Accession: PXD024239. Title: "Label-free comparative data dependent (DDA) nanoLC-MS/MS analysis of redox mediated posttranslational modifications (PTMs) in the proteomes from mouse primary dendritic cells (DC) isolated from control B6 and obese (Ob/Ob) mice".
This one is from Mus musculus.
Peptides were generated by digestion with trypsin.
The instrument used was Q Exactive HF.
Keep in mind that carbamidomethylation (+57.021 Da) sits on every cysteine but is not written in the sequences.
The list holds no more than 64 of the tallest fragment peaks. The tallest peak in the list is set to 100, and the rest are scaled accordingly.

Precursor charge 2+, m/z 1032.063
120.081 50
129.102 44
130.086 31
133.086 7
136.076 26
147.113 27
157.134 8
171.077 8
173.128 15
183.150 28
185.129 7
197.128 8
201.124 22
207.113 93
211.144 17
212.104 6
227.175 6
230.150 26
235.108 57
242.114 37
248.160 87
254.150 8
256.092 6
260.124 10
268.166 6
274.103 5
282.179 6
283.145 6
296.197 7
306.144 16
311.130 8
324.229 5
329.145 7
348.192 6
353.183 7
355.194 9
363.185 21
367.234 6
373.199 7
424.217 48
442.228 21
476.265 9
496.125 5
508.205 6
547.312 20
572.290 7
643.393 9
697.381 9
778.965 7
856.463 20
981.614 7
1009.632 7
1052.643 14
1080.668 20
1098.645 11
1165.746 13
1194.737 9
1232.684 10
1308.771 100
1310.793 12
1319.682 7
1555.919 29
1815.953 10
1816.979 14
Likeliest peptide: SFASDPILYRPVAVALDTK (99%)
Mods: none
Molecular formula: C95H151N23O28
Calculated monoisotopic mass: 2062.1099 Da
Bonds covered: 9 of 18
Source protein: Pyruvate kinase PKM (Pkm, P52480)
Protein positions: 97-115
Measured neutral mass: 2062.111 Da
Cleavage: one end was not made by the enzyme
Order taken from the database: S1-F2, S4-D5, P6-L8, Y9-V14
Peak annotations: 120.081 Imm-F | 129.102 y_1-H2O | 130.086 y_1-NH3 | 136.076 Imm-Y | 147.113 y_1 | 157.134 AL-CO internal | 183.150 PI-CO internal | 185.129 AL internal | 197.128 PV internal | 207.113 a_2 | 211.144 PI internal | 227.175 IL internal | 230.150 y_2-H2O | 235.108 b_2 | 248.160 y_2 | 256.092 ASD-H2O internal | 268.166 PVA internal | 274.103 ASD internal | 306.144 b_3 | 324.229 PIL internal | 363.185 y_3 | 367.234 PVAV internal | 476.265 y_4 | 508.205 b_5 | 547.312 y_5 | 643.393 PILYR internal | 1232.684 y_11 | 1555.919 y_14 | 1815.953 b_17